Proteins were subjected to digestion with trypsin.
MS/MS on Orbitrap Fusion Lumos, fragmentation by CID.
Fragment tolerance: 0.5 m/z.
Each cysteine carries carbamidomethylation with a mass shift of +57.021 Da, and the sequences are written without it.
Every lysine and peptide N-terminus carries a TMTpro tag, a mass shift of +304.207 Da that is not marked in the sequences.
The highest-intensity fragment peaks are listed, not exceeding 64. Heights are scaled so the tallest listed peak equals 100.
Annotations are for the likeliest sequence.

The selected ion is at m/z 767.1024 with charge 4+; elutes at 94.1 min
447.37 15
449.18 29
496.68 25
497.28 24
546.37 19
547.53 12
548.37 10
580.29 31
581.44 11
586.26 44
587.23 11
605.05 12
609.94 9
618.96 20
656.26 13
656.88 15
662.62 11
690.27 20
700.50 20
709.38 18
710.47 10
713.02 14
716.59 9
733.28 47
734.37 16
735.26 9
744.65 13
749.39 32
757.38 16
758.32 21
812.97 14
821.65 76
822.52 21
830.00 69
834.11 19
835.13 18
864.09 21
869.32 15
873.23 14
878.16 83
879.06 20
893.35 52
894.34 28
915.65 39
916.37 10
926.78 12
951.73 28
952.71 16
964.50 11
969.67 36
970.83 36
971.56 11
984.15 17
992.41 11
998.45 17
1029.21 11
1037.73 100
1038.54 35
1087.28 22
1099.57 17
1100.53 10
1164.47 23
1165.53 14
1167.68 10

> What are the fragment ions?
449.18: y3 +CNR
586.26: y4 +H
733.28: y5 +F
893.35: y6 +C
992.41: y7 +V
496.68: y7++
1164.47: y9 +GD
713.02: y11++ +LF
834.11: y13++ +NQ
915.65: y14++ +Y
984.15: y15++ +H
546.37: b3 +GLA
709.38: b4 +Y
998.45: b6 +CE
1099.57: b7 +T
618.96: b8++ +H
700.50: b9++ +Y
757.38: b10++ +N
821.65: b11++ +Q
878.16: b12++ +L
951.73: b13++ +F
1037.73: b15++ +GD
1087.28: b16++ +V
447.37: a2 or y6++
656.26: y10++ or y15+++
587.23: y4 M+1
710.47: b4 M+1
734.37: y5 M+1
894.34: y6 M+1
1100.53: b7 M+1
1165.53: y9 M+1

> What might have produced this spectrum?
GLAYCETHYNQLFGDVCFHCNR 0.99